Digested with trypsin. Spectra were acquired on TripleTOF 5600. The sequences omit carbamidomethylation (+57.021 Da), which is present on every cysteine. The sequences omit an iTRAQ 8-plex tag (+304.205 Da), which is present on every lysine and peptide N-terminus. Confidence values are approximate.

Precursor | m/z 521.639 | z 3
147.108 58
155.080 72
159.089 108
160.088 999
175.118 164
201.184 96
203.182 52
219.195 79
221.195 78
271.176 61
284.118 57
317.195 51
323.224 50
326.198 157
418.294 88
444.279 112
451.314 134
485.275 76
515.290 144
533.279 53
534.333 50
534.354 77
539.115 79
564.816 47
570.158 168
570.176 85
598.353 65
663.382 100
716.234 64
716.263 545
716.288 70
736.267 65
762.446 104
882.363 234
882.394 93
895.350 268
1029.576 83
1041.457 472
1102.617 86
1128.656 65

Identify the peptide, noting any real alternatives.
RPGWVEVFIR (0.99)

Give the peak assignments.
175.118 [y1+]; 515.290 [b6++]; 159.089 [imm W]; 762.446 [y6+]; 663.382 [y5+]; 1102.617 [y9+]; 1029.576 [b6+]; 598.353 [b3-NH3+]; 1128.656 [b7+]; 271.176 [y2-NH3+]; 534.333 [y4+]

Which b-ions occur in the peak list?
b6 and b7.

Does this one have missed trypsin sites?
Zero.

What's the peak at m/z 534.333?
The ion observed at m/z 534.333 is y4+. It represents the last 4 residues (VFIR), charge 1+.

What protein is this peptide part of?
Mitochondrial antiviral-signaling protein (Mavs, Q8VCF0), residues 65 to 74.